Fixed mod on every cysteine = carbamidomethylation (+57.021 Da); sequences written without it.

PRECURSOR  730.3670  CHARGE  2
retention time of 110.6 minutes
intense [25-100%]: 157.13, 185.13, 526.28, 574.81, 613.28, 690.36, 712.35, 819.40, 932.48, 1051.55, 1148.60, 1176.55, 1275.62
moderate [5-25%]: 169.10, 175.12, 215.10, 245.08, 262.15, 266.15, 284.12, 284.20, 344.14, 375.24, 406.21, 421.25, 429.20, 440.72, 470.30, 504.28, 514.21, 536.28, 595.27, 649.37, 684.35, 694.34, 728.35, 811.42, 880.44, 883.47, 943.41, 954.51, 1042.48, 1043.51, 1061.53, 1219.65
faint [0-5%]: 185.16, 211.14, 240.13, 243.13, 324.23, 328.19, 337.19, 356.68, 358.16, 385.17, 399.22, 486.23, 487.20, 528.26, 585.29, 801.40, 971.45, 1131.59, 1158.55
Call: ALVDELEWEISR, good, 90%
Molecular formula: C65H102N16O22
Monoisotopic mass: 1458.7355 Da
Explained intensity: 41%
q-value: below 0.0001
Protein match: Canopy FGF signaling regulator 2 (Cnpy2, G3HRP2)
Position in protein: 33-44
Organism: Cricetulus griseus
Order not shown by the fragments: A1-L2
Fragment assignments:
* 157.13 = a2
* 175.12 = y1
* 185.13 = b2
* 262.15 = y2
* 284.20 = b3
* 328.19 = internal LVD
* 344.14 = internal VDE
* 358.16 = internal DEL
* 375.24 = y3
* 399.22 = b4
* 487.20 = internal DELE
* 504.28 = y4
* 528.26 = b5
* 690.36 = y5
* 801.40 = y6-H2O
* 819.40 = y6
* 932.48 = y7
* 1043.51 = y8-H2O
* 1061.53 = y8
* 1158.55 = y9-H2O
* 1176.55 = y9
* 1275.62 = y10
Likely co-fragmented peptide: VPADTEVVCAPPAAYIDFVR, 3+, precursor 730.70. Ions: y3 421.25, y4 536.28, b6 613.28, b7 712.35, b8 811.42, y7 883.47, y8 954.51, b9 971.45, b10 1042.48, y9 1051.55, y10 1148.60, y11 1219.65

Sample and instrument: The sample was sourced from Cricetulus griseus. Experimental condition: strain: CHO-K1 (monoclonal antibody producing); material: cells; medium: SFM-II; treatment: temperature shift to 31 °C. The digesting enzyme was trypsin. The spectra come from Orbitrap Eclipse, and fragmentation was by HCD.